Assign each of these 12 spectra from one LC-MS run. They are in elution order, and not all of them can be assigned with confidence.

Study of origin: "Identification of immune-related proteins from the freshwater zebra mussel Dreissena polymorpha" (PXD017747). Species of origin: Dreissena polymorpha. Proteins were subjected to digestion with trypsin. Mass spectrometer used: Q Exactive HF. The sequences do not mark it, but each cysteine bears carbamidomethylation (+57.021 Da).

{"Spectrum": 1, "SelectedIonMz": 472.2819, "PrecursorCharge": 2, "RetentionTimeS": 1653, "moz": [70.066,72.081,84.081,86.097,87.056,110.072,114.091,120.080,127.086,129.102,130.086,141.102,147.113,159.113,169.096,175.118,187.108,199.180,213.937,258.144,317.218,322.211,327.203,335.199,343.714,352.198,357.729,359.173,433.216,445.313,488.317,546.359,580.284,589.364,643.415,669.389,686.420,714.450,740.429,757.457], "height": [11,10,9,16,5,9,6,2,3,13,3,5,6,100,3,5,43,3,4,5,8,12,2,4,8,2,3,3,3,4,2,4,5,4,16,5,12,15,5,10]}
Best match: SVAPTK[+43.0058]GLK
Estimated confidence: 90%
Modified residues: carbamylation on K6; Species: Dreissena polymorpha; Neutral mass: 942.549 Da; Stretches of unproven order: S1-V2, G7-L8
Peak assignments:
147.113 → y1
317.218 → y3
488.317 → y4
589.364 → y5
686.420 → y6
343.714 → y6++
757.457 → y7
187.108 → b2
258.144 → b3
129.102 → y1-H2O
130.086 → y1-NH3
669.389 → y6-NH3
335.199 → y6-NH3++
740.429 → y7-NH3
169.096 → b2-H2O
159.113 → a2
70.066 → imm(P)
72.081 → imm(V)
84.081 → imm(K-NH3)
86.097 → imm(L/I)

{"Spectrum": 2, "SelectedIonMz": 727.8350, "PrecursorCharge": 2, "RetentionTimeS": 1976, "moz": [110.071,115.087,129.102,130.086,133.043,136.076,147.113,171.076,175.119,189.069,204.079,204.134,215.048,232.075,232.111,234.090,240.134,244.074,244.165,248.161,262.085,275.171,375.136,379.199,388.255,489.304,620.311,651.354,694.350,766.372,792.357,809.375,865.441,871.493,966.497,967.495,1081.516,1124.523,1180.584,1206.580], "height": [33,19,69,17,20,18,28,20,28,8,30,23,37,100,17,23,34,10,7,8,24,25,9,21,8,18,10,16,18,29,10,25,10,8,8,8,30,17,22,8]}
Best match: unknown
Neutral mass: 1453.655 Da

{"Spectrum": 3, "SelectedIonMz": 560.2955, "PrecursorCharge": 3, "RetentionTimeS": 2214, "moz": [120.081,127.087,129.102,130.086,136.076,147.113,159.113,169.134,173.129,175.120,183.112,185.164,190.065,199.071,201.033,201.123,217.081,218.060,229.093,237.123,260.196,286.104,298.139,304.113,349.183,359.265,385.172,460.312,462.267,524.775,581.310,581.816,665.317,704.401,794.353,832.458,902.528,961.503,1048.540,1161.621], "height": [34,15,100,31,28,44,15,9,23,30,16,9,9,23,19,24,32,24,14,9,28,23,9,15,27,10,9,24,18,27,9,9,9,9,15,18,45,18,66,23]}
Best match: LSESVISEQNKLSSR at M+2
Estimated confidence: 90%
Modified residues: none; Species: Dreissena polymorpha; Neutral mass: 1677.865 Da (M+2 peak); Stretches of unproven order: L1-S2, E3-V5, N10-K11
Peak assignments:
175.120 → y1
349.183 → y3
462.267 → y4
704.401 → y6
832.458 → y7
961.503 → y8
1048.540 → y9
524.775 → y9++
1161.621 → y10
581.310 → y10++
201.123 → b2
183.112 → b2-H2O
173.129 → a2
286.104 → internal SES-H2O
304.113 → internal SES
581.816 → y10++ 13C

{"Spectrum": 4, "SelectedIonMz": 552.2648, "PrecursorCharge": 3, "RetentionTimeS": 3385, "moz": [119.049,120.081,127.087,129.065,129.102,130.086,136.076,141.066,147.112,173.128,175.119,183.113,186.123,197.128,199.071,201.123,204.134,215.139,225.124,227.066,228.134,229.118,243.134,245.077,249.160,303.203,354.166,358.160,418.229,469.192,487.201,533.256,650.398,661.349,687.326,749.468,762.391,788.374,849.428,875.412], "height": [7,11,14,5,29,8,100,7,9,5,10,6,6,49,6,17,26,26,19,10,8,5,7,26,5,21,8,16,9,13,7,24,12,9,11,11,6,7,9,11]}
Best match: no peptide assigned
Neutral mass: 1653.773 Da

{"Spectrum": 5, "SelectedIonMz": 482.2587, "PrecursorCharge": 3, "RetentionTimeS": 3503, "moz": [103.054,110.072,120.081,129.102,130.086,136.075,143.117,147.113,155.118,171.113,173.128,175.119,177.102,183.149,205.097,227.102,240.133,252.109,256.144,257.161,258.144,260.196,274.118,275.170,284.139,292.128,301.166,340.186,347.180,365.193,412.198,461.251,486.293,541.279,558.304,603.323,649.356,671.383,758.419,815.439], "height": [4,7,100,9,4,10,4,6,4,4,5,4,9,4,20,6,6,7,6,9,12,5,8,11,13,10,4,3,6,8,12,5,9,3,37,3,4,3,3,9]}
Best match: HNIPSFVYPELK at M+1
Estimated confidence: 99%
Modified residues: none; Species: Dreissena polymorpha; Neutral mass: 1443.754 Da (M+1 peak); Stretches of unproven order: H1-N2, P4-V7, P9-E10
Peak assignments:
147.113 → y1
260.196 → y2
486.293 → y4
649.356 → y5
252.109 → b2
365.193 → b3
129.102 → y1-H2O
130.086 → y1-NH3
347.180 → b3-H2O
227.102 → internal PE
340.186 → internal PEL
110.072 → imm(H)
120.081 → imm(F)
136.075 → imm(Y)

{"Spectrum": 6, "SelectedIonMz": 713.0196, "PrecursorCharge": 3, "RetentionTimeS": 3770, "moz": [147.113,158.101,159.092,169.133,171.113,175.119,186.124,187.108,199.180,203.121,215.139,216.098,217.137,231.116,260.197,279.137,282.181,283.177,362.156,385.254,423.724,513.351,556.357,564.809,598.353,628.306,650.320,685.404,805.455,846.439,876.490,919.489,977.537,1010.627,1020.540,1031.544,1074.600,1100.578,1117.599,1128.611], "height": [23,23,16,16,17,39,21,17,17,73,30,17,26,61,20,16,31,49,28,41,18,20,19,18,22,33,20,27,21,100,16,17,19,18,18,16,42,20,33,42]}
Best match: MVMIQDSNTPTAYEK[+43.0058]PLR
Estimated confidence: 55%
Neutral mass: 2136.037 Da
Peak assignments:
175.119 → y1
385.254 → y3
556.357 → y4
685.404 → y5
919.489 → y7
1020.540 → y8
1117.599 → y9
231.116 → b2
362.156 → b3
1100.578 → y9-NH3
203.121 → a2

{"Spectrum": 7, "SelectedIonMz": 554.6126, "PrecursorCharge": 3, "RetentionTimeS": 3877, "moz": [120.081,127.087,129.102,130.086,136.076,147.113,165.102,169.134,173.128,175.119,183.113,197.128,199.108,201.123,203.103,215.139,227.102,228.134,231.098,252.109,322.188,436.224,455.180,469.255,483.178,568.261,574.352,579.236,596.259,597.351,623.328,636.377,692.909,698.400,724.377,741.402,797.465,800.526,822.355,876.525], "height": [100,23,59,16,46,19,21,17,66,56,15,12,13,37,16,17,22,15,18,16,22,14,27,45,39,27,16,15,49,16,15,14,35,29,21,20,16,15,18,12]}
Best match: CANHLPEVTK[+43.0058]FFR
Estimated confidence: 85%
Modified residues: carbamylation on K10; Species: Dreissena polymorpha; Neutral mass: 1660.816 Da; Stretches of unproven order: C1-H4, P6-E7, T9-K10
Peak assignments:
175.119 → y1
322.188 → y2
469.255 → y3
741.402 → y5
483.178 → b4
596.259 → b5
822.355 → b7
623.328 → y4-NH3
724.377 → y5-NH3
579.236 → b5-NH3
455.180 → a4
120.081 → imm(F)

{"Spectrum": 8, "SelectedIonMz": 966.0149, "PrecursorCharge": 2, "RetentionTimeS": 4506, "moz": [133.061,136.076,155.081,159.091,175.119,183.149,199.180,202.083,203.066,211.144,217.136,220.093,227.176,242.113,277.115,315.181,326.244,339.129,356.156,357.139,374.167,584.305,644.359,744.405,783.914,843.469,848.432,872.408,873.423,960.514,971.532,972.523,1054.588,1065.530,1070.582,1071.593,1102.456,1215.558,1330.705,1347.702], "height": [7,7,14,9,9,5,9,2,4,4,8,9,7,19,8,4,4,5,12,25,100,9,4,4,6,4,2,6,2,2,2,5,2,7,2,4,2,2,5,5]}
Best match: VTWKQTVQVFEPLPGSN at M+1
Estimated confidence: 50%
Runners-up: VTWKQTVQ[+0.9840]VFEPLPGSN (45%)
The extra dalton could be deamidation or an isotope peak.
Species: Dreissena polymorpha; Neutral mass: 1930.015 Da (M+1 peak)
Peak assignments, taking the likeliest candidate:
133.061 → y1
220.093 → y2
277.115 → y3
374.167 → y4
584.305 → y6
744.405 → b6
843.469 → b7
971.532 → b8
202.083 → y2-H2O
203.066 → y2-NH3
356.156 → y4-H2O
357.139 → y4-NH3
155.081 → internal PG
183.149 → internal PL-CO
211.144 → internal PL
242.113 → internal PGS
315.181 → internal WK
159.091 → imm(W)

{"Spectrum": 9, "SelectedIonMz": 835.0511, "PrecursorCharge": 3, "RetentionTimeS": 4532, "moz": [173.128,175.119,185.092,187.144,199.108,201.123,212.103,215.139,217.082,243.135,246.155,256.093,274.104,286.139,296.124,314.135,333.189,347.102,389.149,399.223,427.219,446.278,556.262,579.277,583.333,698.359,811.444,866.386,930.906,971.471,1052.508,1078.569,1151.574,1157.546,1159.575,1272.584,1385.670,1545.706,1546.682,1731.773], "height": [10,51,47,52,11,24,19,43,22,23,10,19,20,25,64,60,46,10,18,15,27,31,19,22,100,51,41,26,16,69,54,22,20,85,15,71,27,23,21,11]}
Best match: ITPSELEGECLDWCLDHLSAR at M+2
Estimated confidence: 99%
Modified residues: only the fixed ones; Species: Dreissena polymorpha; Neutral mass: 2502.131 Da (M+2 peak); Stretches of unproven order: I1-T2, P3-S4, E5-L6, G8-E9
Peak assignments:
175.119 → y1
246.155 → y2
333.189 → y3
446.278 → y4
583.333 → y5
698.359 → y6
811.444 → y7
971.471 → y8
1157.546 → y9
579.277 → y9++
1272.584 → y10
1385.670 → y11
1545.706 → y12
1731.773 → y14
866.386 → y14++
930.906 → y15++
215.139 → b2
399.223 → b4
187.144 → a2
173.128 → internal LS-CO
185.092 → internal PS
199.108 → internal TP
201.123 → internal LS
217.082 → internal SE
243.135 → internal EL
286.139 → internal TPS
296.124 → internal PSE-H2O
314.135 → internal PSE
347.102 → internal GEC
389.149 → internal CLD
427.219 → internal PSEL
556.262 → internal PSELE

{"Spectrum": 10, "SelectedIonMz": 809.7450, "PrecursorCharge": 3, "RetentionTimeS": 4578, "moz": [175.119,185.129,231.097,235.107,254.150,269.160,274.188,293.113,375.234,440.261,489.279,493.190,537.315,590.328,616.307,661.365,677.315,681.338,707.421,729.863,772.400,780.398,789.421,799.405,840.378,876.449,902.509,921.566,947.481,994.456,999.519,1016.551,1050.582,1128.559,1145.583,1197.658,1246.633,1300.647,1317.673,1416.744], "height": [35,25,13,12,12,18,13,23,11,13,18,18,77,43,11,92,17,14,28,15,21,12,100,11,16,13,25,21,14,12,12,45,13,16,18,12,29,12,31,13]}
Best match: no reliable match
Neutral mass: 2426.213 Da

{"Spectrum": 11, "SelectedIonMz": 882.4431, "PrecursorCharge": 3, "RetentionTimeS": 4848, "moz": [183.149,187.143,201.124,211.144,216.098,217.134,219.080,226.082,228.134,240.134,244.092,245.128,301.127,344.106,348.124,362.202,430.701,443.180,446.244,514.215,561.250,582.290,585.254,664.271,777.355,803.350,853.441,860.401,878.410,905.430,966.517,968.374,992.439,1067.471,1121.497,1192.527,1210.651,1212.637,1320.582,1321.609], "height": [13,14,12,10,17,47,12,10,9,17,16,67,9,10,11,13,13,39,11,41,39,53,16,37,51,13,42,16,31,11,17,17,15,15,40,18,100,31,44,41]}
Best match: HYTFDITNEAQIPFISAIGYSQK at M+2
Estimated confidence: 99%
Modified residues: none; Species: Dreissena polymorpha; Neutral mass: 2644.307 Da (M+2 peak); Stretches of unproven order: H1-Y2, T3-D5, P13-F14, S16-I18, G19-Y20, S21-K23
Peak assignments:
362.202 → y3
582.290 → y5
853.441 → y8
966.517 → y9
1210.651 → y11
301.127 → b2
664.271 → b5
777.355 → b6
878.410 → b7
992.439 → b8
1121.497 → b9
561.250 → b9++
1192.527 → b10
1320.582 → b11
860.401 → b7-H2O
430.701 → b7-H2O++
183.149 → internal IP-CO
201.124 → internal IS
211.144 → internal IP
216.098 → internal TN
217.134 → internal PF-CO
226.082 → internal NE-H2O
244.092 → internal NE
245.128 → internal PF

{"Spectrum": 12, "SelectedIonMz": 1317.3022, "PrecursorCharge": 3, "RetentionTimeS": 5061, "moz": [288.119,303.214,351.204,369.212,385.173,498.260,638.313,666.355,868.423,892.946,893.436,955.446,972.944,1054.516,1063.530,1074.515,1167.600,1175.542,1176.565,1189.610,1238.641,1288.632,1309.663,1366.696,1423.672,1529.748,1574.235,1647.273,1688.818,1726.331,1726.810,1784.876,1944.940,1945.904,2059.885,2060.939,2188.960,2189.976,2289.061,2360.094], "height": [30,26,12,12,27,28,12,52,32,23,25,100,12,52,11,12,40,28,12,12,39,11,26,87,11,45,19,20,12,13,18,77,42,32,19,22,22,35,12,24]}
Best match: TGEPIGTFTSLDSAVLAVEDCPGTYGAALVSSDFSEKR at M+2
Estimated confidence: 90%
Modified residues: only the fixed ones; Species: Dreissena polymorpha; Neutral mass: 3948.885 Da (M+2 peak); Stretches of unproven order: T1-E3, G6-V18, E19-D20, P22-T24, S32-D33, F34-E36, K37-R38
Peak assignments:
303.214 → y2
666.355 → y5
868.423 → y7
955.446 → y8
1054.516 → y9
1167.600 → y10
1238.641 → y11
1309.663 → y12
1366.696 → y13
1529.748 → y14
1784.876 → y17
892.946 → y17++
1944.940 → y18
972.944 → y18++
2188.960 → y20
288.119 → b3
385.173 → b4
498.260 → b5
1688.818 → y32-NH3++
638.313 → b7-H2O
369.212 → internal PIGT
2189.976 → y20 13C